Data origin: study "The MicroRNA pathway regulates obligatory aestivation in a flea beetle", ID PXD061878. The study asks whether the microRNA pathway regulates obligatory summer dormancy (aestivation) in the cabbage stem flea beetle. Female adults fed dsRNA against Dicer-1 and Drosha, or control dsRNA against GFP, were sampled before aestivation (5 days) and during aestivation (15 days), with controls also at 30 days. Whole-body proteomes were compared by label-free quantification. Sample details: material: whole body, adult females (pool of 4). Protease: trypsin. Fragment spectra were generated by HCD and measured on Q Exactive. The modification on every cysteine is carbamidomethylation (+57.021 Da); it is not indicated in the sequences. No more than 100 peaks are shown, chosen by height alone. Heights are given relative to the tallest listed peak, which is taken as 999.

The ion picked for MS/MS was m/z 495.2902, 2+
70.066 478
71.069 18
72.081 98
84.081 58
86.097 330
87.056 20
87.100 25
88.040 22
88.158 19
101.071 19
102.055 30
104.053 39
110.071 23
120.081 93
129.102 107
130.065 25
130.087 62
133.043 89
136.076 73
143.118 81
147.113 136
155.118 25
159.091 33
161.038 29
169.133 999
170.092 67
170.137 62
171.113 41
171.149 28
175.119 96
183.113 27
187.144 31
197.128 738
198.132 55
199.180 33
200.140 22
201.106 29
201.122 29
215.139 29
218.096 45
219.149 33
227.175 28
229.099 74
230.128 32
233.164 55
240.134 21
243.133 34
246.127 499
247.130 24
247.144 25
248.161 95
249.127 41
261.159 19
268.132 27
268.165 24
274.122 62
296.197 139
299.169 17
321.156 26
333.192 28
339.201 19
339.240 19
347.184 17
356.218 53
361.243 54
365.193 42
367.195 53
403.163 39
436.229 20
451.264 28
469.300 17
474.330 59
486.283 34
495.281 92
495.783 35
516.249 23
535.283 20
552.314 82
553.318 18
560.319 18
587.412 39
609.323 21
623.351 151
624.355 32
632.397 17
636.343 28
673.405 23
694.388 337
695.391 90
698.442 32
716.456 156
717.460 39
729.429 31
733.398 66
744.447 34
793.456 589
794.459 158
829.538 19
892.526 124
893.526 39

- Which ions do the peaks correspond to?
  K-NH3 immonium (84.081) | L/I immonium (86.097) | L/I immonium isotope (87.100) | E immonium (102.055) | y1-H2O (129.102) | y1-NH3 (130.087) | a1 (133.043) | y1 (147.113) | a2 (246.127) | a2 isotope (247.130) | y2 (248.161) | b2 (274.122) | int(IEI) (356.218) | y3 (361.243) | b3 (403.163) | int(IEIL) (469.300) | y4 (474.330) | precursor-H2O++ (486.283) | b4 (516.249) | y5 (587.412) | y6-H2O (698.442) | y6 (716.456) | y6 isotope (717.460) | y7 (829.538)

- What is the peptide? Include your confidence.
  CIEILLTK - almost certain, 98%